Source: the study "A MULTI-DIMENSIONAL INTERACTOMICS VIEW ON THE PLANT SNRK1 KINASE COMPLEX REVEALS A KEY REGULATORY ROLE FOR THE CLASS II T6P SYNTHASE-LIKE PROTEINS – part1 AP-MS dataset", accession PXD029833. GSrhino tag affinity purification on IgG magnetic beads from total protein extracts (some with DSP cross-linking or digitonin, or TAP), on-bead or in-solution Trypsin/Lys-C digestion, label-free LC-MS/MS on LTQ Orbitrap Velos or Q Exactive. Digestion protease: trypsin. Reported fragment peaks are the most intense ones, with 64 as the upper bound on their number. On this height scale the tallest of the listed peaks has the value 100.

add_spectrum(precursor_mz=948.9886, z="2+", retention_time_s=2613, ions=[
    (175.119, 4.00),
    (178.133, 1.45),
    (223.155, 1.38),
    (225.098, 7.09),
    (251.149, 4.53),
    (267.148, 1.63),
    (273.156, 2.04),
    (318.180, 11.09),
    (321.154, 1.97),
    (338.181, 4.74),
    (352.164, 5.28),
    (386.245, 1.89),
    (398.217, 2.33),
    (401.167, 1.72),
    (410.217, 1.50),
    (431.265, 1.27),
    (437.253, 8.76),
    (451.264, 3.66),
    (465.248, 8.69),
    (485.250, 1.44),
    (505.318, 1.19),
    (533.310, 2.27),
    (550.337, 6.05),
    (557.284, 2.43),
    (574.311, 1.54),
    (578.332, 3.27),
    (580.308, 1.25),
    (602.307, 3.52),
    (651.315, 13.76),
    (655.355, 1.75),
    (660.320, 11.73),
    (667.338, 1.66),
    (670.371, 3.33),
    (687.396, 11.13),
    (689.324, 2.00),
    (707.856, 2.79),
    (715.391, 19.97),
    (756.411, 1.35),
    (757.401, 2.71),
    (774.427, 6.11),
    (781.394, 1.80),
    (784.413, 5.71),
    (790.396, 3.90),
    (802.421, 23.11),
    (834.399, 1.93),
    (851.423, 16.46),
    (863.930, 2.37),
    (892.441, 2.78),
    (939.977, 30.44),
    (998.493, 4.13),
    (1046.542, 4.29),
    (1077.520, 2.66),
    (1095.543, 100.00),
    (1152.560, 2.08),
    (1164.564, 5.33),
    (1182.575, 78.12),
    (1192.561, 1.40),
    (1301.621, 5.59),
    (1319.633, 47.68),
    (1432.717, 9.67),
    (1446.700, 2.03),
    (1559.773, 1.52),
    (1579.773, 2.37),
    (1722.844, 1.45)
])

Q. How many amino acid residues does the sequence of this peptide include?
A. 16 residues long.

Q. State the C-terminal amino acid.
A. Arginine, written R.

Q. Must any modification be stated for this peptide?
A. No.

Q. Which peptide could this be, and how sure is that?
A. LGFFLHSPFPSSEIYR - 99%

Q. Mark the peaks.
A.
175.119 y1
223.155 internal LH-28
225.098 internal HS
251.149 internal LH
318.180 b3
321.154 y2-17
338.181 y2
352.164 internal GFF
398.217 internal FLH
401.167 internal PSSE
437.253 a4
451.264 y3
465.248 b4
485.250 internal FLHS
550.337 a5
578.332 b5
580.308 y4
651.315 y11-18^2
660.320 y11^2
667.338 y5
687.396 a6
707.856 y12-18^2
715.391 b6
774.427 a7
781.394 y13-18^2
784.413 b7-18
790.396 y13^2
802.421 b7
834.399 y7-17
851.423 y7
863.930 y14^2
892.441 y15^2
939.977 prec-18^2
998.493 y8
1046.542 b9
1095.543 y9
1164.564 y10-18
1182.575 y10
1301.621 y11-18
1319.633 y11
1432.717 y12
1446.700 b13
1559.773 b14
1579.773 y13
1722.844 b15

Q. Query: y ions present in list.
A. y1, y2, y3, y4, y5, y7, y8, y9, y10, y11, y12, y13, y14 and y15.

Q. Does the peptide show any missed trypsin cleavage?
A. No, none.

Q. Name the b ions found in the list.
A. b3, b4, b5, b6, b7, b9, b13, b14 and b15.

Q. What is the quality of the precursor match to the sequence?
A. Against the calculated m/z of 948.9858, the error is +3.0 ppm.